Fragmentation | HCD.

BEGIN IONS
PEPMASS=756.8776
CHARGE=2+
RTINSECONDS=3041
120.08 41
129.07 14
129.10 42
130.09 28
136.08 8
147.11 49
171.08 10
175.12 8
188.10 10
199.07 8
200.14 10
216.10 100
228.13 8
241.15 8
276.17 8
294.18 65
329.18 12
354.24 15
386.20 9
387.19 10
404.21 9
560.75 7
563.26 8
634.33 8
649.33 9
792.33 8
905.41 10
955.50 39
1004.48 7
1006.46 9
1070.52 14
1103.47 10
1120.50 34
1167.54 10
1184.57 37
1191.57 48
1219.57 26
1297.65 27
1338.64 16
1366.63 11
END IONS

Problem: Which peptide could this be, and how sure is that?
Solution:
  TNLNDYRENVFK (prob. 0.99)

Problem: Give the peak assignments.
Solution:
mz,ion
216.10,b(2)
294.18,y(2)
147.11,y(1)
1191.57,a(10)
129.10,y(1)-H2O
120.08,imm F
955.50,y(7)
1184.57,y(9)
1120.50,b(9)
130.09,y(1)-NH3
1297.65,y(10)
1219.57,b(10)
1338.64,a(11)
1070.52,y(8)
329.18,b(3)
1366.63,b(11)
1103.47,b(9)-NH3
200.14,NL-CO internal
1167.54,y(9)-NH3
188.10,a(2)
649.33,y(10)++
1006.46,b(8)
228.13,NL internal
199.07,b(2)-NH3
136.08,imm Y
276.17,y(2)-H2O
563.26,YREN internal
560.75,b(9)++